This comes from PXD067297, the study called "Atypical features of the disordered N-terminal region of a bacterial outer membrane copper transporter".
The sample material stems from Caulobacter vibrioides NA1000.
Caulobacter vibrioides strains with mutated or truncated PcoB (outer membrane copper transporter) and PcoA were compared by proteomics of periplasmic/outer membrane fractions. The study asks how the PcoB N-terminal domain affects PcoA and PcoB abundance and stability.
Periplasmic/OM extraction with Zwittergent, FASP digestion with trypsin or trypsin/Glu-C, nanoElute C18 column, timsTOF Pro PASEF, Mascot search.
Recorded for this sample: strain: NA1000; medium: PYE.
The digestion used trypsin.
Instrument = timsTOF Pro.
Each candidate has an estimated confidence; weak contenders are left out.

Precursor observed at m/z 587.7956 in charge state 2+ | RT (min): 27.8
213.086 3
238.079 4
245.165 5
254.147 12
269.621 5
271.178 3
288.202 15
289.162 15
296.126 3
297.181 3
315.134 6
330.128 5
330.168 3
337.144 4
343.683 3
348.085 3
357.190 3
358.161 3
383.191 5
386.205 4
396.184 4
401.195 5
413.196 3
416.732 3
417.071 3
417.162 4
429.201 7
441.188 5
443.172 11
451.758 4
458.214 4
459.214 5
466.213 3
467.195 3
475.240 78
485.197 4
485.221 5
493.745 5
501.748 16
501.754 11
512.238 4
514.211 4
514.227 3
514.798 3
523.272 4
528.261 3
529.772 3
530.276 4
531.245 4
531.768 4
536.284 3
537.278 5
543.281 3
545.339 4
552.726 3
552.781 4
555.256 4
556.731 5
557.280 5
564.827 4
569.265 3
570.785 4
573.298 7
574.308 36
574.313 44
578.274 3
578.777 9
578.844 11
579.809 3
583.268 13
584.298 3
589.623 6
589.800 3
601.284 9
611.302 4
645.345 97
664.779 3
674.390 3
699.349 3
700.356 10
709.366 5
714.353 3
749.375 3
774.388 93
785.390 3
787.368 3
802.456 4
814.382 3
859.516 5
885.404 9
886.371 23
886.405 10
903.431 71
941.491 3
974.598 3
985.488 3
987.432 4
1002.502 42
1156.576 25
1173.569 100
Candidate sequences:
  ATVEEAVWNR (prob. 99%)
Modifications: none
Formula: C51H79N15O17
Mass error: -1.0 ppm
Intensity explained: 51%
Cleavages seen: 7 of 9
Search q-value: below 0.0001
Source protein: Glucose-6-phosphate 1-dehydrogenase (zwf, A0A0H3C940)
Location: 73-82
Organism: Caulobacter vibrioides
Neutral mass: 1173.577 Da
Residues the ladder does not order: A1-T2, N9-R10
Peak identities: 289.162 (y2); 475.240 (y3); 574.308 (y4); 645.345 (y5); 774.388 (y6); 903.431 (y7); 1002.502 (y8); 501.754 (y8²⁺); 601.284 (b6); 700.356 (b7); 458.214 (y3-NH3); 557.280 (y4-NH3); 886.405 (y7-NH3); 254.147 (b3-H2O); 383.191 (b4-H2O); 512.238 (b5-H2O); 583.268 (b6-H2O); 330.128 (internal-EEA); 330.168 (internal-TVE); 357.190 (internal-AVW); 358.161 (internal-VEE); 429.201 (internal-VEEA)